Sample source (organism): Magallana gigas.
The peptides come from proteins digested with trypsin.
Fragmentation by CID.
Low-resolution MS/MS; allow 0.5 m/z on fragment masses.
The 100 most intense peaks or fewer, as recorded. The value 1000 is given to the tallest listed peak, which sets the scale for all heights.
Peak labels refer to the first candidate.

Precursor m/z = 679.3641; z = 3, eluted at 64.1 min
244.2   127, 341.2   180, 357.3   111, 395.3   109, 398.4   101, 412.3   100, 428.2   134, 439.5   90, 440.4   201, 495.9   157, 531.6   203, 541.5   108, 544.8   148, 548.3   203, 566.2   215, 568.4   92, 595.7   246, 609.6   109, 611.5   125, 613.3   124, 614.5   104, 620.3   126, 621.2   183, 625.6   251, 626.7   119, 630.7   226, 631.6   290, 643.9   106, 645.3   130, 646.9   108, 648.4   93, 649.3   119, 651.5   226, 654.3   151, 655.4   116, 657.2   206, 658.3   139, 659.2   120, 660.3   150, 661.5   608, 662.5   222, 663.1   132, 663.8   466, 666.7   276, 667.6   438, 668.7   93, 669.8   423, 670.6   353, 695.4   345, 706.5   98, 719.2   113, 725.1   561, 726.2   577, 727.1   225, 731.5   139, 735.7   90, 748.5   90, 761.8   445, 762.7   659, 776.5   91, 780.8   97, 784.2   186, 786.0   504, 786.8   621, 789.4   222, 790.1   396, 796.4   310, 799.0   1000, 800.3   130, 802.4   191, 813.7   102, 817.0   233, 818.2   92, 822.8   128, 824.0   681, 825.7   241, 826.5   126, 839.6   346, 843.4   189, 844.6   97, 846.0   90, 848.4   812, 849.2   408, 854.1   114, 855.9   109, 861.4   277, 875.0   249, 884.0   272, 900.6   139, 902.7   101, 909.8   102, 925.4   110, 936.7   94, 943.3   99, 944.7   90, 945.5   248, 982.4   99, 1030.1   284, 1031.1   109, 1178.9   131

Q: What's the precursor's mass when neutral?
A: Multiplying (m/z − 1.00728) by 3 gives a neutral mass of 2035.070 Da.

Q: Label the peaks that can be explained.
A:
548.3 y5
695.4 y6 +F
796.4 y7 +T
925.4 y8 +E
706.5 y12++
799.0 y14++ +GK
848.4 y15++ +V
884.0 y16++ +A
341.2 b4
440.4 b5 +V
621.2 b12++
802.4 b15++ +TFD
846.0 b16++ +S
945.5 b18++ +QA

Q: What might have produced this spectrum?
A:
1. VGLAVGKPFLEETFDSQAK | very high

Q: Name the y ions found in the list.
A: y5, y6, y7, y8, y12, y14, y15 and y16.